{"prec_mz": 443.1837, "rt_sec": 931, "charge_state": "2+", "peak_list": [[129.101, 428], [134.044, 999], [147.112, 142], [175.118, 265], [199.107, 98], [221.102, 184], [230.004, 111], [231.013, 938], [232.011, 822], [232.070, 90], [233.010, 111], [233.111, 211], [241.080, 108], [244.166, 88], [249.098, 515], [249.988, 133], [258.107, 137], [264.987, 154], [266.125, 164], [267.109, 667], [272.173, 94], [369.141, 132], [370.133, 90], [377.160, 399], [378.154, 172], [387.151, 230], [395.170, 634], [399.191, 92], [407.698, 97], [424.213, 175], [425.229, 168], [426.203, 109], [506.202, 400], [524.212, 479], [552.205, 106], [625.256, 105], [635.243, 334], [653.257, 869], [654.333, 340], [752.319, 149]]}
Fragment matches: 134.04 = y1, 233.11 = y2, 267.11 = b2, 395.17 = b3, 524.21 = b4, 653.26 = b5, 752.32 = b6, 249.10 = b2-H2O, 377.16 = b3-H2O, 506.20 = b4-H2O, 635.24 = b5-H2O, 625.26 = a5, 258.11 = int. QE, 266.13 = int. HQ, 369.14 = int. QEE-H2O, 387.15 = int. QEE
Leading candidate: EHQEEVD (secure, 98%)
Mods: none
Molecular formula: C35H52N10O17
Backbone bonds with an ion: 5 of 6
Taxon: Homo sapiens
Termini: one end was not made by the enzyme

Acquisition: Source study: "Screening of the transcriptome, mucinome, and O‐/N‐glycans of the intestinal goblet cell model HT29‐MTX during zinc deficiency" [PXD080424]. Taxon: Homo sapiens. Cleaved with trypsin. The instrument in this experiment was Orbitrap Eclipse; ions were fragmented by HCD.